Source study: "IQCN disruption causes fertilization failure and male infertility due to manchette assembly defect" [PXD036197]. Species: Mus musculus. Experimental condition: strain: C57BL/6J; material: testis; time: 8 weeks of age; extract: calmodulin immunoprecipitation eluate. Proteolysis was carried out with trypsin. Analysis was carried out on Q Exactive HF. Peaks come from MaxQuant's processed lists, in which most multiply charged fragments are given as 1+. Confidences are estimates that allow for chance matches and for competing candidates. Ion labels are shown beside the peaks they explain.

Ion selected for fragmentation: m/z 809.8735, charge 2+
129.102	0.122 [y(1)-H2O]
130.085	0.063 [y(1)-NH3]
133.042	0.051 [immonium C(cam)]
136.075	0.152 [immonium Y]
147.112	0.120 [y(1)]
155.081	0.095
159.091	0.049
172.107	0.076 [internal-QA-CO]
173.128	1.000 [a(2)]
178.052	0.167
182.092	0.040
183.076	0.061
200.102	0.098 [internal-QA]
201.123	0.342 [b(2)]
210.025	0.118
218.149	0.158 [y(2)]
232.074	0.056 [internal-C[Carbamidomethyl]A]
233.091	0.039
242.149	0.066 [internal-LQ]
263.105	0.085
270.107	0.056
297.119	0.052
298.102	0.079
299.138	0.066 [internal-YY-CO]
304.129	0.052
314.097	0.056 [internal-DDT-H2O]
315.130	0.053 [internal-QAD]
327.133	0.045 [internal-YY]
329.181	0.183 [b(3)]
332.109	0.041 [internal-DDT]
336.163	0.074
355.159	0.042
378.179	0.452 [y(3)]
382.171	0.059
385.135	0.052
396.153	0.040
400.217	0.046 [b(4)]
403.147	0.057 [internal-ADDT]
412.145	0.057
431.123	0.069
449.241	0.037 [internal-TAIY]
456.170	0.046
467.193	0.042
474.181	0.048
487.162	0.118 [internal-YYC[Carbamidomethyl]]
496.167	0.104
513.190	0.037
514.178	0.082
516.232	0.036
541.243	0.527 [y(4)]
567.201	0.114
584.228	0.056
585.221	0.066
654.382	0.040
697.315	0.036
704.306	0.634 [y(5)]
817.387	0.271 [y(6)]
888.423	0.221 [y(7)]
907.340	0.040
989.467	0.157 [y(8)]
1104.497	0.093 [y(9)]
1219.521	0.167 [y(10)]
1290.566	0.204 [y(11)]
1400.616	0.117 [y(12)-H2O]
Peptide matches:
#1 SLQADDTAIYYC[Carbamidomethyl]AK [very strong]
Modifications: carbamidomethylation on C12
Molecular formula: C70H107N17O25S
Backbone bonds with an ion: 12 of 13
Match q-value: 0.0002
Observed mass: 1617.732 Da
Order not fixed by the main ion series: S1-L2